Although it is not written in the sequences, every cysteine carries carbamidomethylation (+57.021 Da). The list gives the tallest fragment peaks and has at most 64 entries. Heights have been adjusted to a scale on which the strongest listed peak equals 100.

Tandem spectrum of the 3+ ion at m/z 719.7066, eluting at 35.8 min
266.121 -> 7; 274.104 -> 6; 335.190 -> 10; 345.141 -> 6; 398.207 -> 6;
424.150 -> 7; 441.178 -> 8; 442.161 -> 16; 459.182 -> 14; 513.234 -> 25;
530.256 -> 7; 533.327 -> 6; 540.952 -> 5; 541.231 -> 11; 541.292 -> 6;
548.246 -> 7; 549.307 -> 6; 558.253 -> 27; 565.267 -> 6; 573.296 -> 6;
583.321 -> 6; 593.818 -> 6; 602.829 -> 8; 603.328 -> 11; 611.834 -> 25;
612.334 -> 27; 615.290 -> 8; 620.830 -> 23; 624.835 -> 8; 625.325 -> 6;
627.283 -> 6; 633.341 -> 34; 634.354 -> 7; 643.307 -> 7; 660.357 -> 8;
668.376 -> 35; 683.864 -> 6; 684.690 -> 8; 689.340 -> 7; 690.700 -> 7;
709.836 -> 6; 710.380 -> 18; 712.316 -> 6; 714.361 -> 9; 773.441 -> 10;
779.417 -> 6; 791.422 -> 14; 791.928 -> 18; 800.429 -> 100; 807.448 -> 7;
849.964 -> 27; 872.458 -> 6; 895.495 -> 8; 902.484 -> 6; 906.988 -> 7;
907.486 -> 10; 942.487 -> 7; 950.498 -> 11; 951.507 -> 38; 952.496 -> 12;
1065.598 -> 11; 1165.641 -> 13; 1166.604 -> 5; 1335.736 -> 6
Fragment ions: y3 +STK = 335.190, y5 +VV = 533.327, y7 +HH = 807.448, y9 +GS = 951.507, y11 +TI = 1165.641, y11(2+) = 583.321, y12(2+) +G = 611.834, y13 +I = 1335.736, y13(2+) = 668.376, y15(2+) +YT = 800.429, y16(2+) +V = 849.964, y17(2+) +N = 906.988, y18(2+) +S = 950.498, b4 = 345.141, b5 +N = 459.182, b6 +V = 558.253, y12-H2O(2+) = 602.829, y12-NH3(2+) = 603.328, y14-NH3(2+) = 710.380, y15-H2O(2+) = 791.422, y15-NH3(2+) = 791.928, b5-H2O = 441.178, b5-NH3 = 442.161, b6-NH3 = 541.231, a6 = 530.256, int. GES = 274.104, y12(2+) M+1 = 612.334, y17(2+) M+1 = 907.486
Sequence: AGESNVYTIGTIGSHHVVSTK
How sure: confident, 99%
Modifications: none
Molecular formula: C93H149N27O32
Error: +5.5 ppm
Neutral mass: 2156.098 Da
Residues whose order the peaks leave open: A1-E3, Y7-T8, T11-I12, G13-S14, S19-K21

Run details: Source species: Adineta vaga. Sample conditions: material: whole animal soluble protein extract. Proteolysis: trypsin. Analysis was carried out on timsTOF Pro.